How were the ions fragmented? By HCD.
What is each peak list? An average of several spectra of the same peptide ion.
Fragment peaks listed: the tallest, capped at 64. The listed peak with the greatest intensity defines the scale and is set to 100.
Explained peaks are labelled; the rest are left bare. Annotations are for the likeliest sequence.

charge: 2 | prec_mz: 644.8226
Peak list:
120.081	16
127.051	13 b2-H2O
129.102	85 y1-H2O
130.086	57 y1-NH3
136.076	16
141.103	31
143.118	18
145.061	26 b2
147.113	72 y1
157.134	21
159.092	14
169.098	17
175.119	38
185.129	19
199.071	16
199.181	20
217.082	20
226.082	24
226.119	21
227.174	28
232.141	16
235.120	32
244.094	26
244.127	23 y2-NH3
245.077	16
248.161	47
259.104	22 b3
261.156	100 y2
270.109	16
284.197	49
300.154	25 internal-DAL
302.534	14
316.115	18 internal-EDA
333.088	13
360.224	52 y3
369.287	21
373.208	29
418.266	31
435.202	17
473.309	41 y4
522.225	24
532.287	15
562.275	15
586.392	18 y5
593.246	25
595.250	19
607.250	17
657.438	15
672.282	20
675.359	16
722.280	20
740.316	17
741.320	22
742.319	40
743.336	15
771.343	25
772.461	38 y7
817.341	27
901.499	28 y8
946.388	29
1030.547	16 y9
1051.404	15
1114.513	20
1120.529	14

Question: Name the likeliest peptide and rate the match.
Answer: SGNEEDALLVNK
ID confidence: confident, 99%

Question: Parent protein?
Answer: Universal stress protein D (uspD, P0AAB8), residues 11 to 22.

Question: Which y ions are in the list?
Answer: y1, y2, y3, y4, y5, y7, y8 and y9.

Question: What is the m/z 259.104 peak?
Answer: m/z 259.104 is labelled b3, which refers to the first 3 residues (SGN), charge 1+.

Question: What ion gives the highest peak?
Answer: m/z 261.156 is assigned as y2, that is, the last 2 residues (NK), charge 1+.